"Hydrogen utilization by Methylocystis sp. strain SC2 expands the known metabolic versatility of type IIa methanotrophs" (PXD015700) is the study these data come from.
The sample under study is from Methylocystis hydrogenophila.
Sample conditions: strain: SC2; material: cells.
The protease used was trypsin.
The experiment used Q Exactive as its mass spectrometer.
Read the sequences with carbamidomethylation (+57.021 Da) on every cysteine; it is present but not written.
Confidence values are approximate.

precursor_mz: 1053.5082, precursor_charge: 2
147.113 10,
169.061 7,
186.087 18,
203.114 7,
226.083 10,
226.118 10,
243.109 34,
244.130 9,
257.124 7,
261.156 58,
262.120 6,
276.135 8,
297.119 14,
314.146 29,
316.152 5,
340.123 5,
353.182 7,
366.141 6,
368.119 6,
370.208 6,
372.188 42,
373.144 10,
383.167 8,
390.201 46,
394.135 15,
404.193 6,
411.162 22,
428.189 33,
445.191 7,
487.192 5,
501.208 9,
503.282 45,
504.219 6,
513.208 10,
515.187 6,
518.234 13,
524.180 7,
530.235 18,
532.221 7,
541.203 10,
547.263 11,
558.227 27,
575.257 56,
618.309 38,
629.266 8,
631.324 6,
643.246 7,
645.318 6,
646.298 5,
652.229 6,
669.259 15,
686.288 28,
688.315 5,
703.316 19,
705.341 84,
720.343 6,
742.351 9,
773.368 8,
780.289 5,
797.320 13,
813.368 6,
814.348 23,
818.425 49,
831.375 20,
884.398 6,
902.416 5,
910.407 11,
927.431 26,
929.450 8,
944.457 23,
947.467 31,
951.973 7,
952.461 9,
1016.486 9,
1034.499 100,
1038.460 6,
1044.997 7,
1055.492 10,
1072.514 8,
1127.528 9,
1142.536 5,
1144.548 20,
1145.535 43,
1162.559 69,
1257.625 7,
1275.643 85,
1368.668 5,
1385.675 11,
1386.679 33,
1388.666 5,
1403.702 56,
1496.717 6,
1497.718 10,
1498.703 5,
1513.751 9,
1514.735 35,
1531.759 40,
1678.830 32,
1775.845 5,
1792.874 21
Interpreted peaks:
m/z 147.113: y1 +K
m/z 261.156: y2 +N
m/z 390.201: y3 +E
m/z 503.282: y4 +I
m/z 618.309: y5 +D
m/z 705.341: y6 +S
m/z 818.425: y7 +L
m/z 947.467: y8 +E
m/z 1034.499: y9 +S
m/z 1162.559: y10 +Q
m/z 1275.643: y11 +L
m/z 1403.702: y12 +Q
m/z 1531.759: y13 +Q
m/z 1678.830: y14 +F
m/z 1792.874: y15 +N
m/z 186.087: b2 +AN
m/z 314.146: b3 +Q
m/z 428.189: b4 +N
m/z 575.257: b5 +F
m/z 703.316: b6 +Q
m/z 831.375: b7 +Q
m/z 944.457: b8 +L
m/z 1072.514: b9 +Q
m/z 244.130: y2-NH3
m/z 372.188: y3-H2O
m/z 688.315: y6-NH3
m/z 929.450: y8-H2O
m/z 1016.486: y9-H2O
m/z 1144.548: y10-H2O
m/z 1145.535: y10-NH3
m/z 1257.625: y11-H2O
m/z 1386.679: y12-NH3
m/z 1513.751: y13-H2O
m/z 1514.735: y13-NH3
m/z 1775.845: y15-NH3
m/z 952.461: y16-NH3^2
m/z 169.061: b2-NH3
m/z 297.119: b3-NH3
m/z 411.162: b4-NH3
m/z 558.227: b5-NH3
m/z 686.288: b6-NH3
m/z 813.368: b7-H2O
m/z 814.348: b7-NH3
m/z 927.431: b8-NH3
m/z 1055.492: b9-NH3
m/z 547.263: a5
m/z 1044.997: prec-NH3^2
m/z 243.109: int(NQ)
m/z 257.124: int(QQ)
m/z 262.120: int(NF)
m/z 276.135: int(FQ)
m/z 316.152: int(LSD)
m/z 370.208: int(QQL)
m/z 404.193: int(FQQ)
m/z 445.191: int(ELSD)
m/z 504.219: int(NQNF)
m/z 518.234: int(QNFQ)
What it could be:
* ANQNFQQLQSELSDIENK - confident, 99%
Modifications: none; Calculated monoisotopic mass: 2105.0025 Da; Explained intensity: 81%; Precursor neutral mass: 2105.002 Da; Order taken from the database: A1-N2